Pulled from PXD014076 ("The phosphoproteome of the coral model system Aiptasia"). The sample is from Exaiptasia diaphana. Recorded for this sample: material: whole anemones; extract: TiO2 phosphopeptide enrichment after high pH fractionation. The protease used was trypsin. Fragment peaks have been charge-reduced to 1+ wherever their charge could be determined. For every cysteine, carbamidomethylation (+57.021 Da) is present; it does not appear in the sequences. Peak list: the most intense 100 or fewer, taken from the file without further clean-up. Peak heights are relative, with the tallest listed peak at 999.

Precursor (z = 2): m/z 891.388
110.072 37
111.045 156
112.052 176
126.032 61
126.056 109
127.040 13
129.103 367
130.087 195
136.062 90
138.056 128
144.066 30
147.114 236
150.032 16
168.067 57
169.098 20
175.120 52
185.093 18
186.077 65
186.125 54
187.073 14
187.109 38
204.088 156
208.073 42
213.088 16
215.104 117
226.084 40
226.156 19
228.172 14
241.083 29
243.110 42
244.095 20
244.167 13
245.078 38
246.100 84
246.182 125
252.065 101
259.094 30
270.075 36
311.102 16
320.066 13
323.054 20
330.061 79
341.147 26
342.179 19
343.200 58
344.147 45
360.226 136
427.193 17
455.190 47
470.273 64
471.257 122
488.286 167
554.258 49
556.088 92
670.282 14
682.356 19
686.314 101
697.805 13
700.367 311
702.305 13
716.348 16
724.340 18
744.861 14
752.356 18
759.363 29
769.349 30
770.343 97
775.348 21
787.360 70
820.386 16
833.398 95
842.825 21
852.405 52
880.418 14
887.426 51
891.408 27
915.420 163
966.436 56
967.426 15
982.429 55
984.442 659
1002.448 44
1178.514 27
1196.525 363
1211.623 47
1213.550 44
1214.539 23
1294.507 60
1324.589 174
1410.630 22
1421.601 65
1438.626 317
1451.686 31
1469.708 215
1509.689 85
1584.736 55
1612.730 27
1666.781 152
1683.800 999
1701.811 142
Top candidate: VDEEGRTQS(+79.97)PDQNVK 99%
Mods: phosphorylation on S9
Molecular formula: C68H113N22O32P
Matched intensity: 52%
Bonds covered: 10 of 14
Neutral mass: 1780.761 Da
Matched peaks: 984.442 = b9-H3PO4+, 129.103 = y1-H2O+, 1196.525 = b11-H3PO4+, 700.367 = y6+, 147.114 = y1+, 1469.708 = y13-H3PO4+, 130.087 = y1-NH3+, 1324.589 = b12-H3PO4+, 488.286 = y4+, 915.420 = b8+, 360.226 = y3+, 246.182 = y2+, 471.257 = y4-NH3+, 215.104 = b2+, 686.314 = b6+, 770.343 = b7-NH3+, 787.360 = b7+, 1421.601 = y12-NH3+, 470.273 = y4-H2O+, 1294.507 = b11+, 343.200 = y3-NH3+, 1584.736 = y14-H3PO4+, 887.426 = a8+, 554.258 = internal PDQNV, 455.190 = internal PDQN, 1211.623 = y11-H3PO4+, 344.147 = b3+, 243.110 = internal QN, 187.109 = a2+, 245.078 = internal DE, 769.349 = b7-H2O+, 259.094 = internal EE, 759.363 = a7+, 241.083 = internal EE-H2O, 341.147 = internal PDQ, 244.095 = internal DQ, 342.179 = internal QNV, 682.356 = y6-H2O+, 185.093 = internal PD-CO, 213.088 = internal PD, 228.172 = y2-H2O+, 187.073 = internal EG